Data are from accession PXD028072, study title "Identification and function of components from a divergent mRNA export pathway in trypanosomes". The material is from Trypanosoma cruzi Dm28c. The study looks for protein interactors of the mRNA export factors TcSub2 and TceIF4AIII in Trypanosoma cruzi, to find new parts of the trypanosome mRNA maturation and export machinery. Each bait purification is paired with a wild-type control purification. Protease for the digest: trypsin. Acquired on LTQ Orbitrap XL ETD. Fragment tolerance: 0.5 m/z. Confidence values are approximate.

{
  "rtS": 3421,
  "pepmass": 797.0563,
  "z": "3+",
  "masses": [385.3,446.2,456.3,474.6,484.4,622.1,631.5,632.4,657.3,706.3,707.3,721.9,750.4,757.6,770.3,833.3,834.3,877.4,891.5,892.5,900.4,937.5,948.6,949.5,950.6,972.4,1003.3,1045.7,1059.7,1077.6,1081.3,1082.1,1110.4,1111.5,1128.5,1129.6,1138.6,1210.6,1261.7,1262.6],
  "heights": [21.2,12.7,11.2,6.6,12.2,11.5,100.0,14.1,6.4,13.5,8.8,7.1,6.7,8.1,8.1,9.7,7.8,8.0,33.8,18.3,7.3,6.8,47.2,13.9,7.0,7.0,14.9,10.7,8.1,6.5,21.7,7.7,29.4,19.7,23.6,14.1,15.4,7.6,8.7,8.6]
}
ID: EVAM[Oxidation]NYKFEPSEGPYFVLPR
P(correct): 99%
Chemical formula: C111H161N25O32S; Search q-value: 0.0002; Species: Trypanosoma cruzi; Observed mass: 2388.147 Da
Peaks accounted for: y3 385.3, y4 484.4, y5 631.5, y7 891.5, y7(2+) 446.2, y8 948.6, y9 1077.6, y11 1261.7, y14(2+) 833.3, y16(2+) 972.4, y17(2+) 1045.7, y18(2+) 1081.3, b9 1128.5, b11(2+) 657.3, b17(2+) 1003.3, b18(2+) 1059.7, b6-H2O 706.3, b9-H2O 1110.4, y5 isotope 632.4, y7 isotope 892.5, y8 isotope 949.5, b9 isotope 1129.6, y11 isotope 1262.6